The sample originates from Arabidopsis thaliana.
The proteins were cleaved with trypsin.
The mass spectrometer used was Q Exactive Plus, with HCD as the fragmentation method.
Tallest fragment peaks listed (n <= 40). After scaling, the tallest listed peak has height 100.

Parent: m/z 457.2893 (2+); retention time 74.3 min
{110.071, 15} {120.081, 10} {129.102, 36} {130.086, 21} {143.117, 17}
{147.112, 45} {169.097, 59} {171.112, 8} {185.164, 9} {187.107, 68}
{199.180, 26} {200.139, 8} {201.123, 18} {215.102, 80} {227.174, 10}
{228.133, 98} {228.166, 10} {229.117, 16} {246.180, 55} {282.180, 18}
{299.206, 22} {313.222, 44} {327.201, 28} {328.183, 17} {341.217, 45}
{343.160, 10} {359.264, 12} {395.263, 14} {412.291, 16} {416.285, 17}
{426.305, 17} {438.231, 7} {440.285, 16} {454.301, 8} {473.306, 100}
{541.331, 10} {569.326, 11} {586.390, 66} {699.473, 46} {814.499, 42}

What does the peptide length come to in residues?
Its length is 9 residues.

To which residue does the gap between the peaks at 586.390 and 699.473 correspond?
A residue mass of 113.084, that of leucine or isoleucine (L/I), matches the observed gap of 113.083.

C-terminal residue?
K, that is, lysine.

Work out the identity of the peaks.
y5 = 473.306; int(LGG) = 228.133; b2 = 215.102; a2 = 187.107; y6 = 586.390; y2 = 246.180; y7 = 699.473; int(LLGG) = 341.217; y1 = 147.112; y8 = 814.499; y1-H2O = 129.102; int(GGLV) = 327.201; int(LL-CO) = 199.180; y1-NH3 = 130.086; int(DL-CO) = 201.123; y4 = 416.285; int(LG-CO) = 143.117; b3 = 328.183; int(DL) = 229.117; y3 = 359.264; int(LL) = 227.174; int(LG) = 171.112

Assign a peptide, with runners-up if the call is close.
VDLLGGLVK (confidence 99%)

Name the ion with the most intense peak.
At m/z 473.306: y5, corresponding to the last 5 residues (GGLVK), charge 1+.

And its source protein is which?
Bifunctional inhibitor/plant lipid transfer protein/seed storage helical domain-containing protein (AN1_LOCUS7698, A0A654ESF6), residues 219 to 227 (not unique: other genes encoding it, 3).

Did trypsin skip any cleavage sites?
Count: 0.